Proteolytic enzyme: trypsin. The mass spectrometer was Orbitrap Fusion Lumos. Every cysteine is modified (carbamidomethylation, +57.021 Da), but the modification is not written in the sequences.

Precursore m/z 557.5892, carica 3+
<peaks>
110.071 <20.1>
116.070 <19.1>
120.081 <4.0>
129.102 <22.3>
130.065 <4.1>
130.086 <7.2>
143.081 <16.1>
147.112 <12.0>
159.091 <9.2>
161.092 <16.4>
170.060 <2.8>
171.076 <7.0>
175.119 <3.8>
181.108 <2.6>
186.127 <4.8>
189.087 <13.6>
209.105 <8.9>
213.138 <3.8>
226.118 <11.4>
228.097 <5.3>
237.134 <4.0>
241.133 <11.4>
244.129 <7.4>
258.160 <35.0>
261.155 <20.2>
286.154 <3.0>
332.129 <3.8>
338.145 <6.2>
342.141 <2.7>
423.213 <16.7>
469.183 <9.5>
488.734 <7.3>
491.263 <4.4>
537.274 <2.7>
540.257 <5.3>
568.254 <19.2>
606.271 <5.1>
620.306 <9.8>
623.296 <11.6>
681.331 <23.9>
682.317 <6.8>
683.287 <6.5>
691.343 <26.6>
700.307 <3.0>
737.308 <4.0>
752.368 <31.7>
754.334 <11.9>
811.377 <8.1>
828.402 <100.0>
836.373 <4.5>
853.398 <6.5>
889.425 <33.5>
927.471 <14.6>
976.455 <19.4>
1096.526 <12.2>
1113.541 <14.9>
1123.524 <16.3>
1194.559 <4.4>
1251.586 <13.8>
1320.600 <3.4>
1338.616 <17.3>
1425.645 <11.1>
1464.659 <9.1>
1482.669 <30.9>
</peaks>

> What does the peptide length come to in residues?
Residues: 17.

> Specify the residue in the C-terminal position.
Arginine (R).

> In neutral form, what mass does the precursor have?
Result 1669.746 Da; calc: (m/z − 1.00728) × 3.

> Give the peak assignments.
889.425 is y8, 752.368 is y7, 1482.669 is y15, 681.331 is y6, 110.071 is immonium H, 976.455 is y9, 1338.616 is y13, 161.092 is a2, 1123.524 is y10, 1251.586 is y12, 189.087 is b2, 1425.645 is y14, 1464.659 is y15-H2O, 488.734 is y9^2, 171.076 is b2-H2O, 228.097 is b3-H2O, 1194.559 is y11, 120.081 is immonium F, 175.119 is y1, 1320.600 is y13-H2O, 537.274 is y4

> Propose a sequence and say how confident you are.
STGSSGAFSHAGSQFSR
Confidence in the match: 99%

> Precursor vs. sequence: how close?
Since the calculated m/z is 557.5888, the error works out to +0.8 ppm.

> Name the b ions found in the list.
b2.

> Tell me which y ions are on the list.
y1, y4, y6, y7, y8, y9, y10, y11, y12, y13, y14 and y15.

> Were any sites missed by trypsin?
Missed sites: 0.